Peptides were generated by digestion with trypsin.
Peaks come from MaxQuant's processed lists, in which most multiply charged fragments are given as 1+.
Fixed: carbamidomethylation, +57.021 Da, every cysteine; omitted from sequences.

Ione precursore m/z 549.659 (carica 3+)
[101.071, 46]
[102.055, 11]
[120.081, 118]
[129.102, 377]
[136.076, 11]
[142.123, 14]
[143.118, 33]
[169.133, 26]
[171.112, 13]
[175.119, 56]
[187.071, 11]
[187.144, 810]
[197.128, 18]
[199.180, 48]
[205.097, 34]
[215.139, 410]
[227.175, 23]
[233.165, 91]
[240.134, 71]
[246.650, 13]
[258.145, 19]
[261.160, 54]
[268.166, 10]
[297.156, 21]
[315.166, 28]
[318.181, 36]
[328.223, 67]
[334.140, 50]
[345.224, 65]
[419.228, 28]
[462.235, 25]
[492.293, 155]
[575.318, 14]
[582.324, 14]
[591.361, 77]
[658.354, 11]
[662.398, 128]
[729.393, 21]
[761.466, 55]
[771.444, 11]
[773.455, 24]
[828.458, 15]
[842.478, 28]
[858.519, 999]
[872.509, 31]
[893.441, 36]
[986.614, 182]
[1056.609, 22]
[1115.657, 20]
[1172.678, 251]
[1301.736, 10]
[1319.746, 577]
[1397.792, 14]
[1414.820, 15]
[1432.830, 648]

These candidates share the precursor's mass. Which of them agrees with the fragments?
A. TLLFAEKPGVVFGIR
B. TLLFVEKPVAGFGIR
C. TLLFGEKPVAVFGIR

C. Series b and y, matched ions: 12 for A, 10 for B and 17 for C.

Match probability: 0.99
Fragment matches: {"imm E": 102.055, "imm F": 120.081, "int(VA-CO)": 143.118, "int(VA)": 171.112, "y1+": 175.119, "int(GE)": 187.071, "a2+": 187.144, "b2-H2O+": 197.128, "int(LL-CO)": 199.180, "int(FG)": 205.097, "b2+": 215.139, "int(LL)": 227.175, "int(LF-CO)": 233.165, "int(EK-H2O)": 240.134, "y4++": 246.650, "int(EK)": 258.145, "int(LF)": 261.160, "int(PVA)": 268.166, "int(GEK-H2O)": 297.156, "int(GEK)": 315.166, "int(LFG)": 318.181, "b3+": 328.223, "int(FGE)": 334.140, "y3+": 345.224, "int(FGEK)": 462.235, "y4+": 492.293, "y5+": 591.361, "y6+": 662.398, "y7+": 761.466, "b7-H2O+": 771.444, "y14++": 773.455, "y8+": 858.519, "y9+": 986.614, "b10+": 1056.609, "y10+": 1115.657, "y11+": 1172.678, "y12-H2O+": 1301.736, "y12+": 1319.746, "y13-H2O+": 1414.820, "y13+": 1432.830}